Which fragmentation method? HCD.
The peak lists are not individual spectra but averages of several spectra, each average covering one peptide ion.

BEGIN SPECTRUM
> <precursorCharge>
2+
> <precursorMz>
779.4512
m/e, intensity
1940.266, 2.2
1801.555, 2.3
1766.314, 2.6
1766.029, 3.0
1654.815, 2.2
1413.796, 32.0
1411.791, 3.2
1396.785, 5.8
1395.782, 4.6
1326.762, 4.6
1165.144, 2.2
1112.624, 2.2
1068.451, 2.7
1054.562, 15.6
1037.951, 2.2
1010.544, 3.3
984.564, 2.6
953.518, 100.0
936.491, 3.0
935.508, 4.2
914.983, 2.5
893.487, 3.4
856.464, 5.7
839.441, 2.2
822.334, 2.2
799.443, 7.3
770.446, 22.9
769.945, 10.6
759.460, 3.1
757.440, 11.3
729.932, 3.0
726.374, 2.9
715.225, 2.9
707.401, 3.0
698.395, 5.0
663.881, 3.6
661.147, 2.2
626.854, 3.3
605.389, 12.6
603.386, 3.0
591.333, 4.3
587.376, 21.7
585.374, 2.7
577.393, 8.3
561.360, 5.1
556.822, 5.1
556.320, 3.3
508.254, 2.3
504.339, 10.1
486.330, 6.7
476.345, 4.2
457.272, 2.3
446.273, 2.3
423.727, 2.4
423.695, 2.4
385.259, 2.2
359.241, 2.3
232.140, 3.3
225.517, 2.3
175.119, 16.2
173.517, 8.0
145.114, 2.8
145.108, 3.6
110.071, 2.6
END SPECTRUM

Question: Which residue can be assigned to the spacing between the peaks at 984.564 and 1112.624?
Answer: A residue mass of 128.059, that of glutamine (Q), matches the observed gap of 128.060.

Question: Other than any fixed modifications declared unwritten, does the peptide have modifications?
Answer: Yes, namely an iTRAQ 4-plex tag on the N-terminus and an iTRAQ 4-plex tag on K2.

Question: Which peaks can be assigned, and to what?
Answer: {"175.119": "y1 +R", "359.241": "y3 +AL", "446.273": "y4 +S", "799.443": "y8", "856.464": "y9 +G", "953.518": "y10 +P", "1054.562": "y11 +T", "1326.762": "y12 +K[iTRAQ4plex]", "663.881": "y12++", "232.140": "b1 +[iTRAQ4plex]-S", "504.339": "b2 +K[iTRAQ4plex]", "605.389": "b3 +T", "759.460": "b5 +PG", "457.272": "b7++ +PG", "984.564": "b8 +A", "1112.624": "b9 +Q", "556.822": "b9++", "556.320": "y5-H2O", "839.441": "y9-NH3", "935.508": "y10-H2O", "936.491": "y10-NH3", "486.330": "b2-H2O", "587.376": "b3-H2O", "591.333": "b10-H2O++", "626.854": "b11-H2O++", "476.345": "a2", "577.393": "a3", "770.446": "p-H2O++", "508.254": "PGPGAQ internal", "145.108": "tag ion"}

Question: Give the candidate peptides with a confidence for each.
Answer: [iTRAQ4plex]-SK[iTRAQ4plex]TPGPGAQSALR (confidence 99%)

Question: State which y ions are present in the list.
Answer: y1, y3, y4, y8, y9, y10, y11 and y12.

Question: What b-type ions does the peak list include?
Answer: b1, b2, b3, b5, b7, b8 and b9.

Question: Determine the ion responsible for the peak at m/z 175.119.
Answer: m/z 175.119, ion y1, the last residue (R), charge 1+.